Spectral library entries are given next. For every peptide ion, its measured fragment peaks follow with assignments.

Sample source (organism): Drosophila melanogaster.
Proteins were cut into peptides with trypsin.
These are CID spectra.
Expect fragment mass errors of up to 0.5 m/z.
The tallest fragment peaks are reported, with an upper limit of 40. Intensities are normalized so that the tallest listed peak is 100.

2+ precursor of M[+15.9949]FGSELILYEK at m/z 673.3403
1199.8/8 "b10+"
1070.7/9 "b9+"
1053.6/8
1052.7/39 "y9+ isotope"
1051.6/71 "y9+"
1033.7/9 "y9-H2O+"
995.8/10 "y8+ isotope"
994.7/18 "y8+"
908.8/14 "y7+ isotope"
907.6/32 "y7+"
889.8/7
889.0/7
839.1/20
838.3/25
830.7/9
794.6/17 "b7+"
778.6/21 "y6+"
776.6/10 "b7-H2O+"
764.9/11
730.6/12
666.6/7
665.6/18
664.8/97 "p-H2O++"
663.7/7 "b6-H2O+"
656.2/13
655.4/17
641.6/100
633.1/11
632.5/10
617.5/8
605.4/9
598.3/7
593.7/9
553.4/15 "y4+ isotope"
552.4/51 "y4+"
440.4/12
439.4/36 "y3+ or b4+"
341.4/7
295.0/12 "b2+"
267.1/20 "a2+"
Confidence: 0.99